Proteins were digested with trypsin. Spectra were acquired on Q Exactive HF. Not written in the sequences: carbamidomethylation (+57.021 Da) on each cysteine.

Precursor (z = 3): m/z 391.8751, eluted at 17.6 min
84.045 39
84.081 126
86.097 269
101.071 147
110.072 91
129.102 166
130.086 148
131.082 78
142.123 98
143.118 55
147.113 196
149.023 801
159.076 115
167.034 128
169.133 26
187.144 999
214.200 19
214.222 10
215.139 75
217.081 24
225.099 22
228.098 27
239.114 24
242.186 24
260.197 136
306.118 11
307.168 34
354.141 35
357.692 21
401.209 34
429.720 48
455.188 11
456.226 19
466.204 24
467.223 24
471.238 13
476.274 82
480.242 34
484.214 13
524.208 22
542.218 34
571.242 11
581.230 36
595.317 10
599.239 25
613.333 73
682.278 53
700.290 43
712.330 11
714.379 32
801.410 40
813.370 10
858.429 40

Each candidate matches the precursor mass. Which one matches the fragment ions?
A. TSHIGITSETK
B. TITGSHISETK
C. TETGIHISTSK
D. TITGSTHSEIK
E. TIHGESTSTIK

TITGSTHSEIK, candidate D.

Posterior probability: 99%
Annotated peaks: a2+ (187.144), L/I immonium (86.097), y1+ (147.113), y1-H2O+ (129.102), y1-NH3+ (130.086), y2+ (260.197), K-NH3 immonium (84.081), int. TG (159.076), H immonium (110.072), y4+ (476.274), int. TG-CO (131.082), b2+ (215.139), y5+ (613.333), y8++ (429.720), y8+ (858.429), y7+ (801.410), E-H2O immonium (84.045), int. HSE (354.141), y9++ (480.242), y7++ (401.209), y5++ (307.168), y6+ (714.379), int. HSEI (467.223), int. SE (217.081), y2-H2O+ (242.186), int. TH (239.114), int. HS (225.099), y6++ (357.692), y9-H2O++ (471.238), int. THSE (455.188), y5-H2O+ (595.317)